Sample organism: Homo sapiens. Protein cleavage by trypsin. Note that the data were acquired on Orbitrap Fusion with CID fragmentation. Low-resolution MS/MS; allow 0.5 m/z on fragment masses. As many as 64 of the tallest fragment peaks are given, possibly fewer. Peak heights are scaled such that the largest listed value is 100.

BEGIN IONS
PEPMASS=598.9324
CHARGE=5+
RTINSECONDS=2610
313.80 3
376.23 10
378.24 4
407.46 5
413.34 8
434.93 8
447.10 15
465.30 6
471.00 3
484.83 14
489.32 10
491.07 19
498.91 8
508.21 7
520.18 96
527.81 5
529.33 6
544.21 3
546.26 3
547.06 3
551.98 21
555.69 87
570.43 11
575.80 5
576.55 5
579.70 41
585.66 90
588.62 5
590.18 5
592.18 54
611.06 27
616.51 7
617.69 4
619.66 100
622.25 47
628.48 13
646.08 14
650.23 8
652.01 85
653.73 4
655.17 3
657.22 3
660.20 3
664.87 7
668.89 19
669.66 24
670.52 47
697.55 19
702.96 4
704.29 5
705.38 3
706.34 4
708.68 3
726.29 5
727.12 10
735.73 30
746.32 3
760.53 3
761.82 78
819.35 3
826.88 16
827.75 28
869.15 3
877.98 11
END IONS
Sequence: [TMT6plex]-LQGEMAHIQVGQMTQAGLLEHLK[TMT6plex]
ID confidence: confident, 99%
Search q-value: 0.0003
Source protein: Golgin subfamily A member 3 (GOLGA3, Q08378)
Location: 592-614
Organism: Homo sapiens
Neutral mass: 2989.626 Da
Ions assigned: 376.23 = y1 | 434.93 = y5++ | 489.32 = y2 | 498.91 = b7++ | 520.18 = y7++ | 555.69 = b8++ or y8++ | 585.66 = y14+++ | 619.66 = b9++ or y9++ | 668.89 = b10++ | 697.55 = b11++ | 735.73 = y11++ | 761.82 = b12++ | 826.88 = b13++